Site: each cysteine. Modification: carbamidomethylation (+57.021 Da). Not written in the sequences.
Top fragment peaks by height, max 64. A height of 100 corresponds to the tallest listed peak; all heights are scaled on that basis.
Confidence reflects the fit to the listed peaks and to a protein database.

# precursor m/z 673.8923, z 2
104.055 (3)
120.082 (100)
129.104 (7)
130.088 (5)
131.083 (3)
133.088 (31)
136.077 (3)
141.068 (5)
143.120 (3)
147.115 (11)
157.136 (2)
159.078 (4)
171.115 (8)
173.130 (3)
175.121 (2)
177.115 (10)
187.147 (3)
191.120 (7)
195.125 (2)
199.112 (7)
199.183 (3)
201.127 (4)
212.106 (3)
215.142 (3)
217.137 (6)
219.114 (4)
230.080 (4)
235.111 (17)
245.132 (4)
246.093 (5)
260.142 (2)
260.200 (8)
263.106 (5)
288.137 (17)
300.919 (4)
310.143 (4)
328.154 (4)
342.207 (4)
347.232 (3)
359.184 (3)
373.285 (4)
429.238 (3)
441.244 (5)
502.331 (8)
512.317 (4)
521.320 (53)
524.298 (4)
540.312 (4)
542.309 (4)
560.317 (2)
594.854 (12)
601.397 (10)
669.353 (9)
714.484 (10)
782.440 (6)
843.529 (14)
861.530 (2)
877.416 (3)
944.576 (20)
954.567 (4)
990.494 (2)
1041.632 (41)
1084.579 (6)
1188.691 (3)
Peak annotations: y1 (147.12), y2 (260.20), y3 (373.29), y4 (502.33), y5 (601.40), y6 (714.48), y7 (843.53), y8 (944.58), y9 (1041.63), y9(2+) (521.32), y10 (1188.69), y10(2+) (594.85), b2 (159.08), y1-18 (129.10), y1-17 (130.09), y9-18(2+) (512.32), b2-18 (141.07), b3-18 (288.14), a2 (131.08), PT-28 internal (171.12), PT internal (199.11), FP-28 internal (217.14), FP internal (245.13), PTE-18 internal (310.14), PTE internal (328.15), ELV internal (342.21), PTELV internal (540.31), PTELVE internal (669.35), imm(F) (120.08)
Top hit: GTFPTELVEILK
Assignment confidence: high, 99%
Molecular formula: C63H103N13O19
Error: +15.4 ppm
Share of listed intensity explained: 69%
Bond coverage: 10 of 11
From protein: Glycoside hydrolase family 1 protein (RAK27_00820, A0AAW9JNN0)
Location: 259-270
Order taken from the database: G1-T2

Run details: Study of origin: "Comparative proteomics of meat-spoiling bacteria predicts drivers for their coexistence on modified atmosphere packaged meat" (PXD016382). Sample conditions: material: bacterial cells; medium: meat simulation medium; time: exponential growth phase. Protease used: trypsin. Instrument: Q Exactive HF-X; fragmentation: HCD.